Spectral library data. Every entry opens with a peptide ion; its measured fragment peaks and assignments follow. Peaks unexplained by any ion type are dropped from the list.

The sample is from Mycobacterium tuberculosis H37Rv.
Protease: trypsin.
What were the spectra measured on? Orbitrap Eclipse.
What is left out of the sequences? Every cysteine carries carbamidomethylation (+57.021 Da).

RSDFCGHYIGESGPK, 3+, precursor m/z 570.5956
110.071, 39 <imm H>
129.102, 13 <y1-H2O>
136.076, 34 <imm Y>
226.154, 17 <y2-H2O>
244.166, 26 <y2>
301.187, 20 <y3>
359.167, 26 <b3>
388.218, 31 <y4>
430.677, 100 <b7²⁺>
494.245, 11 <y9²⁺>
512.211, 22 <b8²⁺>
513.756, 12 <y10-H2O²⁺>
574.283, 38 <y6>
661.785, 19 <b11²⁺>
666.272, 15 <b5>
687.367, 74 <y7>
695.294, 10 <a6>
705.305, 11 <b12²⁺>
723.289, 80 <b6>
850.433, 61 <y8>
860.347, 19 <b7>
Match confidence: near certain, 99%

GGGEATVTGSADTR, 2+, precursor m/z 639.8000
172.071, 8 <b3>
173.091, 3 <AT internal>
175.119, 6 <y1>
187.071, 19 <GE internal>
201.087, 5 <EA internal>
244.093, 6 <GGE internal>
258.108, 12 <GEA internal>
273.120, 7 <a4>
276.167, 63 <y2>
301.115, 11 <b4>
315.130, 5 <GGEA internal>
344.157, 6 <a5>
354.140, 4 <b5-H2O>
372.152, 4 <b5>
374.168, 3 <y3-NH3>
445.204, 4 <y4-NH3>
455.189, 10 <b6-H2O>
473.199, 5 <b6>
480.740, 4 <y10-H2O²⁺>
549.263, 7 <y5>
606.285, 37 <y6>
707.333, 100 <y7>
806.401, 57 <y8>
889.437, 4 <y9-H2O>
907.448, 59 <y9>
960.475, 4 <y10-H2O>
978.486, 33 <y10>
Match confidence: near certain, 99%